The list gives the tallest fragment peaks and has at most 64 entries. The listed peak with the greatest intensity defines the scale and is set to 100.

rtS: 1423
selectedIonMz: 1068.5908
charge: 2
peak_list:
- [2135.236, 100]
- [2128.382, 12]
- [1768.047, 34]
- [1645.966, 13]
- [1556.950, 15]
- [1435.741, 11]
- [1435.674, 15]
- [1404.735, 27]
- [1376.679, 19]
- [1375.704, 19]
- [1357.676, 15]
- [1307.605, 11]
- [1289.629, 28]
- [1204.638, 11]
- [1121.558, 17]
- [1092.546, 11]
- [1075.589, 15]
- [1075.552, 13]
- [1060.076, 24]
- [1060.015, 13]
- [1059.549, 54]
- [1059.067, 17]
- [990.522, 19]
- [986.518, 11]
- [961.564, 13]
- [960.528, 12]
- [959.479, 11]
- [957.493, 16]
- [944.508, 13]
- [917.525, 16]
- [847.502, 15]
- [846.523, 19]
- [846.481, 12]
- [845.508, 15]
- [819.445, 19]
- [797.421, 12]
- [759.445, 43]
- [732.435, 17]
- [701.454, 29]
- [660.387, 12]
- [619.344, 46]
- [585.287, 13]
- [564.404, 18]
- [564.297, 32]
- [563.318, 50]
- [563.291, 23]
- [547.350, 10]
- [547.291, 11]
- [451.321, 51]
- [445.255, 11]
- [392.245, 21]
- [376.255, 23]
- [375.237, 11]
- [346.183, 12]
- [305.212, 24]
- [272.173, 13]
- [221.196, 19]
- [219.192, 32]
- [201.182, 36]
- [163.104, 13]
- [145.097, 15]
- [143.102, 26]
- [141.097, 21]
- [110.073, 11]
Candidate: (itraq8)-AQDLSGNMWQHLK(itraq8)
Assignment confidence: confident, 99%
Could also be: none found
Chemical formula: C80[13C]14H150N26[15N]2O26S
Monoisotopic mass: 2135.1407 Da
Precursor error: +12.3 ppm
Share of listed intensity explained: 26%
Backbone bonds with an ion: 9 of 12
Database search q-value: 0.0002
From protein: GRAM domain-containing protein (Ahy_A08g038490, A0A445BTK8)
Measured neutral mass: 2135.167 Da
Order not fixed by the main ion series: Q2-D3, G6-N7, W9-Q10
Ions assigned:
| m/z | ion |
|---|---|
| 451.321 | y1 |
| 619.344 | b3 |
| 701.454 | y3 |
| 1289.629 | b9-18 |
| 1404.735 | y9 |
| 305.212 | tag ion |
| 1060.076 | precursor-17^2 |
| 376.255 | b1 |
| 819.445 | b5 |
| 990.522 | b7 |
| 564.404 | y2 |
| 1121.558 | b8 |
| 1435.674 | b10 |
| 110.073 | imm. H |

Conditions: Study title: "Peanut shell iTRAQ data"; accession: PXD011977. Species: Arachis hypogaea. Conditions of this sample: run type: fraction series; material: shell; extract: high-pH reversed-phase peptide fraction; itraq channels: mixed treatment conditions. Digest: trypsin. The measurements were made on TripleTOF 5600.